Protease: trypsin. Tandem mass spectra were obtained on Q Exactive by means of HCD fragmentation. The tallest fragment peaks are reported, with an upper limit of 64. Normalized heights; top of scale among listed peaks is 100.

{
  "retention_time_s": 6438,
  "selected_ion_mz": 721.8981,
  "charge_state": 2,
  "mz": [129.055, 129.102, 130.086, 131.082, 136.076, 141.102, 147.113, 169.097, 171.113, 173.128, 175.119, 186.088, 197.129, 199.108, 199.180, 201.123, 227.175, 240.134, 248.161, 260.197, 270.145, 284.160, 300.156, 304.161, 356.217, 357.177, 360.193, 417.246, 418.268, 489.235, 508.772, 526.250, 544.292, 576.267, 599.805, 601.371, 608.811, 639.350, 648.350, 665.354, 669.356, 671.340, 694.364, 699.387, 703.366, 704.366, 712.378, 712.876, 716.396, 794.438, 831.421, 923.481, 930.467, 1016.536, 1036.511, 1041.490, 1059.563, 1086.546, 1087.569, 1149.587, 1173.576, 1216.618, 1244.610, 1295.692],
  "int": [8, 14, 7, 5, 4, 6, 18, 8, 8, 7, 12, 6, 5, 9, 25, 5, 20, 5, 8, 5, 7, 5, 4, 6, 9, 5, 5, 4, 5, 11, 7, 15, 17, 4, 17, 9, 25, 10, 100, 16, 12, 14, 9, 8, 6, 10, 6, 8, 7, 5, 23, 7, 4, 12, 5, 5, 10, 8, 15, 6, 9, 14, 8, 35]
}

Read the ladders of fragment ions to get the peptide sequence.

The precursor's neutral mass is 1441.782 Da, given m/z 721.8981 and charge 2+.

y series, read from the C-terminus, starting from water plus a proton (19.018):
y1 175.119: +156.101 = R
y2 304.161: +129.042 = E
y3 417.246: +113.085 = L/I
y5 601.371: +184.125 = a gap that may be A + L/I (this step gives no order)
y6 716.396: +115.025 = D
y7 831.421: +115.025 = D
y8 1016.536: +185.115 = K(+57.02)
y9 1087.569: +71.033 = A
y10 1216.618: +129.049 = E
Between the last y ion and the whole peptide (MH+): 226.17 = a mass that would fit L/I + L/I

Series: b; read from: N-terminus; start: a proton (1.007):
b2 227.175: +226.168 = a mass that would fit L/I + L/I
b3 356.217: +129.042 = E

Partial sequence: [gap 226.168]EAK(+57.02)DD[gap 184.125]LER. Mass does not tell L from I, so L stands for either.

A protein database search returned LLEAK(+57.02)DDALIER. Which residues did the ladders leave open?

- LL: calculated 226.168, observed 226.168
- AL: calculated 184.121, observed 184.125
Calculated mass 1441.778 Da; observed 1441.782 Da.

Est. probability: 90%
Assignments: 608.811 is y10^2 | 199.180 is a2 | 831.421 is y7 | 227.175 is b2 | 599.805 is y10-H2O^2 | 544.292 is y9^2 | 665.354 is y11^2 | 1087.569 is y9 | 1216.618 is y10 | 175.119 is y1 | 1016.536 is y8 | 356.217 is b3 | 601.371 is y5 | 716.396 is y6 | 508.772 is y8^2 | 304.161 is y2 | 300.156 is int(DAL) | 417.246 is y3